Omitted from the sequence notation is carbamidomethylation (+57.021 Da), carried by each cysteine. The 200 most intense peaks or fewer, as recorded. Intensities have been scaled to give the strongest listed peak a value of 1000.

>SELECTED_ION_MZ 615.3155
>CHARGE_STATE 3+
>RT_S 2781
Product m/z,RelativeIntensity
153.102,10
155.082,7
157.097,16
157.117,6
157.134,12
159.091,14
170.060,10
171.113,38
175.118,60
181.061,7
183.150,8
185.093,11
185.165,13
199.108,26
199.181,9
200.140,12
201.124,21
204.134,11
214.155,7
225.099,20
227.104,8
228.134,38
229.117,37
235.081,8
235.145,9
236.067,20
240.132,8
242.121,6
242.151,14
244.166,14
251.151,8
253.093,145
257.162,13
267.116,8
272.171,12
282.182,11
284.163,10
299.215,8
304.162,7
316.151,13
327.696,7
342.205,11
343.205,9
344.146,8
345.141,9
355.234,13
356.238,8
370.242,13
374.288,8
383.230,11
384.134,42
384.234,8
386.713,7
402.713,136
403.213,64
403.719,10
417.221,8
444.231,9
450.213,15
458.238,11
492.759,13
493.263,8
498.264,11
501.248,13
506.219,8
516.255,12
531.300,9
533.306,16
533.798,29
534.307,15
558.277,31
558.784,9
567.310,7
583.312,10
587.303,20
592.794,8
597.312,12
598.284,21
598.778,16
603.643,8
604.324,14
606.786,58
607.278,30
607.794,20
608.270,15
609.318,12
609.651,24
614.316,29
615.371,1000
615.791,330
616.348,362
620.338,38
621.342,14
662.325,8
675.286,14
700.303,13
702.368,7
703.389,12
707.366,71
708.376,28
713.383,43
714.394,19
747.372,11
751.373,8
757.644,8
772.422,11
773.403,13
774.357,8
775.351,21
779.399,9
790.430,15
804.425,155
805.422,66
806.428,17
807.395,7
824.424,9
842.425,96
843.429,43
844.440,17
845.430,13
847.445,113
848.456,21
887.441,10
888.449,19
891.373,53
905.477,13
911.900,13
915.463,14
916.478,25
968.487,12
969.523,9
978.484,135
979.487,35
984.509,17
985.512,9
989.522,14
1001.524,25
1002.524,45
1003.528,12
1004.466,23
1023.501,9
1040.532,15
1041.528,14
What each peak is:
175.118 y1
240.132 b2-NH3
257.162 b2
344.146 int. EDV
370.242 b3
402.713 y8^2
403.213 y8^2 13C
444.231 y9-H2O^2
492.759 y10-H2O^2
493.263 y10-H2O^2 13C
533.306 y5
609.318 precursor-H2O^3
609.651 precursor-NH3^3
620.338 y6
621.342 y6 13C
707.366 y7
708.376 y7 13C
713.383 b6
804.425 y8
805.422 y8 13C
806.428 y8 13C2
824.424 b7-H2O
842.425 b7
843.429 b7 13C
844.440 b7 13C2
888.449 y9-NH3
905.477 y9
984.509 y10-H2O
985.512 y10-H2O 13C
1002.524 y10
1003.528 y10 13C
1023.501 b9-NH3
1040.532 b9
1041.528 b9 13C
ID: KQIEDVEPTPSSSSAIR, 0.99
Modified residues: none
Precursor mass error: -4.1 ppm
Share of listed intensity explained: 24%
Bonds covered: 10 of 16
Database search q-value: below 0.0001
Source protein: WD repeat-containing protein 70 (Wdr70, G3HJV7)
Taxon: Cricetulus griseus

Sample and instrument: The specimen is from Cricetulus griseus. Sample conditions: strain: CHO-K1 (monoclonal antibody producing); material: cells; medium: SFM-II; treatment: temperature shift to 31 °C. The protein sample was treated with trypsin for digestion. Mass spectrometer Orbitrap Eclipse, fragmentation HCD.